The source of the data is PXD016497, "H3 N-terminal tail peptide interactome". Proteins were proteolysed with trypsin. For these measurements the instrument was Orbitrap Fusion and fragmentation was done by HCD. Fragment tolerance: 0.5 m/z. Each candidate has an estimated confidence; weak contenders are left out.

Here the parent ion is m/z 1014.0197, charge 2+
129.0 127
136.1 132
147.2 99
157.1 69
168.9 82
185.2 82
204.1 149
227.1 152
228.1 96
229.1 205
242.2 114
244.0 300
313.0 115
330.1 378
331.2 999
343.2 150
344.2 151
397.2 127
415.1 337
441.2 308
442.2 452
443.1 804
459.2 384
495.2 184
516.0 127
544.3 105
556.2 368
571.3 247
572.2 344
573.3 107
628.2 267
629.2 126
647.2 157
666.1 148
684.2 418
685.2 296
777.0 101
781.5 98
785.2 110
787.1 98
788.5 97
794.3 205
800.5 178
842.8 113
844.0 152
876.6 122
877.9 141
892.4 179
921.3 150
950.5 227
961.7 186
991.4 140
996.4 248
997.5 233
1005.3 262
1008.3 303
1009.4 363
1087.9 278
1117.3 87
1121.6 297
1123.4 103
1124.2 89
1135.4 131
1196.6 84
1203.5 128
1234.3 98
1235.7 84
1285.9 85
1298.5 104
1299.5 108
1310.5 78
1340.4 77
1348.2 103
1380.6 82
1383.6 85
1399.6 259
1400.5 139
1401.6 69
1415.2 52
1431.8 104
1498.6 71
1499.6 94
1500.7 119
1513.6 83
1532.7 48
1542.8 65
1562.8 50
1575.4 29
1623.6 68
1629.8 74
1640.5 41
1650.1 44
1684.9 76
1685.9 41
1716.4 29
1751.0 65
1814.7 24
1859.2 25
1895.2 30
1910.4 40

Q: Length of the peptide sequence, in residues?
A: Peptide length = 18 residues.

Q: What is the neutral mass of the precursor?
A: Mass (neutral) 2026.025 Da, computed as (m/z − 1.00728) × 2.

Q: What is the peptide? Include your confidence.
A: DKVGEVTYVELFKDAEGK (prob. 0.99)

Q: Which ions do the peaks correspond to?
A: 147.2 = y1; 204.1 = y2; 647.2 = y6; 794.3 = y7; 1135.4 = y10; 1298.5 = y11; 1399.6 = y12; 1498.6 = y13; 1684.9 = y15; 842.8 = y15(2+); 244.0 = b2; 343.2 = b3; 628.2 = b6; 892.4 = b8; 991.4 = b9; 1380.6 = b12; 1623.6 = b14; 129.0 = y1-H2O; 227.1 = b2-NH3; 136.1 = Y immonium; 629.2 = b6 iso1; 1400.5 = y12 iso1; 1685.9 = y15 iso1